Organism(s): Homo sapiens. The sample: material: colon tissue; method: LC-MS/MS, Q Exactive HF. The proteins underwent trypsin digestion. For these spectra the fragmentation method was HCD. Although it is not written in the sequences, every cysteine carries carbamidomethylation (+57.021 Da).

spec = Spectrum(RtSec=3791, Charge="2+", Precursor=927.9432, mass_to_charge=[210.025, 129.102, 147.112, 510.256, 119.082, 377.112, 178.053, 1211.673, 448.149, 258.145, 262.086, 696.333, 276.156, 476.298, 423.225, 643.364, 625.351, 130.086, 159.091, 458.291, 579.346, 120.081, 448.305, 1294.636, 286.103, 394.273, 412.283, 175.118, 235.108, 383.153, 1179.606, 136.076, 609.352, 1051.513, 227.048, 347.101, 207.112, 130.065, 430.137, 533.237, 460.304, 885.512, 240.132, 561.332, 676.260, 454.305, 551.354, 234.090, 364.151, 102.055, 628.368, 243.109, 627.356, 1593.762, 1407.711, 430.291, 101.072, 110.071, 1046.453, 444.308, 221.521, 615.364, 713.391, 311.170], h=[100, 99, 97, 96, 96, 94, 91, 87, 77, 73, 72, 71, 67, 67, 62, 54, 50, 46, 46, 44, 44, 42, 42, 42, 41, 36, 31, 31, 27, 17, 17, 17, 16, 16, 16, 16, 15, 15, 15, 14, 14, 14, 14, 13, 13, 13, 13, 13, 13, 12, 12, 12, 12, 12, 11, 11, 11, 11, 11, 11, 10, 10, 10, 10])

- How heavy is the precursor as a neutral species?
  1853.872 Da, the result of (m/z minus 1.00728) times 2.

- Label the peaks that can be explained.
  [(147.112, "y(1) +K"), (276.156, "y(2) +E"), (423.225, "y(3) +F"), (510.256, "y(4) +S"), (696.333, "y(5) +W"), (1051.513, "y(8) +NQI"), (1179.606, "y(9) +K"), (1294.636, "y(10) +D"), (1407.711, "y(11) +L"), (1593.762, "y(13) +DA"), (262.086, "b(2) +TC"), (377.112, "b(3) +D"), (448.149, "b(4) +A"), (676.260, "b(6) +LD"), (1046.453, "b(9) +KNQ"), (129.102, "y(1)-H2O"), (130.086, "y(1)-NH3"), (258.145, "y(2)-H2O"), (430.137, "b(4)-H2O"), (234.090, "a(2)"), (207.112, "internal SF-CO"), (235.108, "internal SF"), (243.109, "internal NQ"), (347.101, "internal CDA"), (364.151, "internal SFE"), (101.072, "imm(Q)"), (102.055, "imm(E)"), (120.081, "imm(F)"), (159.091, "imm(W)")]

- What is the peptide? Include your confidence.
  TCDALDKNQIWSFEK
Probability: 0.99

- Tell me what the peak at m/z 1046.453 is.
  It is b(9) at m/z 1046.453: the first 9 residues (TCDALDKNQ), charge 1+.